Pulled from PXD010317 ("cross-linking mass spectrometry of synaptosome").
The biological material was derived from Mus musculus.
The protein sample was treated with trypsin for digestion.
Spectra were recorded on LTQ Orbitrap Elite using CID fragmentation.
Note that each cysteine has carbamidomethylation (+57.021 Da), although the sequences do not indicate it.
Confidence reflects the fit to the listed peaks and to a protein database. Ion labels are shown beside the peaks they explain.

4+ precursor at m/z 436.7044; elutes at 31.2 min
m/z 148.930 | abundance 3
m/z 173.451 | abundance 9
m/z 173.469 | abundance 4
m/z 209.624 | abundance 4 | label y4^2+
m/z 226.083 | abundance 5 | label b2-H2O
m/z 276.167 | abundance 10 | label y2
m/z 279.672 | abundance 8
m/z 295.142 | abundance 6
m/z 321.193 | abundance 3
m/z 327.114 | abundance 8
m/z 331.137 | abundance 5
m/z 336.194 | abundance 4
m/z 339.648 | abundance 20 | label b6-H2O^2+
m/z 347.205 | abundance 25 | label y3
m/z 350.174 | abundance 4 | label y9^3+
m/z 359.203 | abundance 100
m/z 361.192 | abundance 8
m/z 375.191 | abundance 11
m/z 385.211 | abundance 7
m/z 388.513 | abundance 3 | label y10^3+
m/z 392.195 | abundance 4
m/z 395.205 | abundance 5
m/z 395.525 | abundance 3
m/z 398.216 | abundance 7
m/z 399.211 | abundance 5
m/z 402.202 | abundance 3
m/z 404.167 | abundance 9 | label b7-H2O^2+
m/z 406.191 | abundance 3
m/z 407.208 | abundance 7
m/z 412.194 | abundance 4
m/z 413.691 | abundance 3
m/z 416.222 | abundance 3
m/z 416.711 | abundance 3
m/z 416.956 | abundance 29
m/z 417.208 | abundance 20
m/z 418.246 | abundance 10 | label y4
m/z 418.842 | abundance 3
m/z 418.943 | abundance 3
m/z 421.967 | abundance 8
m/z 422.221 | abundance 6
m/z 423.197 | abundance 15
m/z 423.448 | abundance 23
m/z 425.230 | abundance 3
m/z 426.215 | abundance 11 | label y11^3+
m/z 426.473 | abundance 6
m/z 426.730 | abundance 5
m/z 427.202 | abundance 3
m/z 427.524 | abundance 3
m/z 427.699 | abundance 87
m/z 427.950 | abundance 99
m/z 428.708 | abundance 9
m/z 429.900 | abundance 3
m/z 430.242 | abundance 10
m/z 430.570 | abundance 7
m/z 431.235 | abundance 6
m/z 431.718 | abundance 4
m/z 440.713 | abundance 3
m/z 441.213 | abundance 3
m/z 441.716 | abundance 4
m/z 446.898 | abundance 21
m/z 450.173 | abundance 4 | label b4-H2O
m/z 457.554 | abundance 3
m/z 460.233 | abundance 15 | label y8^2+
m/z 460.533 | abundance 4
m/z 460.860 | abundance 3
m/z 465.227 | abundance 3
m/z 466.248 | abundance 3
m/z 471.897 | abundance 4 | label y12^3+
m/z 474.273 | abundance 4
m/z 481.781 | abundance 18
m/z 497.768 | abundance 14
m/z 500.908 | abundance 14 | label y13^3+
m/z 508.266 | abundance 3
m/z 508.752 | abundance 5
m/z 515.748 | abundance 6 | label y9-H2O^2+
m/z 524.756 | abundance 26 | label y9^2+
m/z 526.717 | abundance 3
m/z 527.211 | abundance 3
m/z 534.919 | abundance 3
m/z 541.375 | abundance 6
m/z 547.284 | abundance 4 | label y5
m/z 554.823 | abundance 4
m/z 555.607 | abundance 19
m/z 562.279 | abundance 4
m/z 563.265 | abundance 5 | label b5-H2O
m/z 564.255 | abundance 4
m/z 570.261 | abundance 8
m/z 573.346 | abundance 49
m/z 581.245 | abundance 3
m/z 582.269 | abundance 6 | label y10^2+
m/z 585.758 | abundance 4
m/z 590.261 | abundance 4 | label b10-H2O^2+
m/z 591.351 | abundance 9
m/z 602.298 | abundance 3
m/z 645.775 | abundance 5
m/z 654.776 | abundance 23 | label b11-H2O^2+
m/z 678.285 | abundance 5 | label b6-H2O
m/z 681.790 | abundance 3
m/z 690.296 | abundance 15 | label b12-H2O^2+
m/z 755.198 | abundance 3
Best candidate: ENSHLDEDRTEAATR
Probability: 99%
Modified residues: none; Share of listed intensity explained: 22%; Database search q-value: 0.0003; Protein: Serine-protein kinase ATM (Atm, Q62388); Species: Mus musculus; Observed mass: 1742.788 Da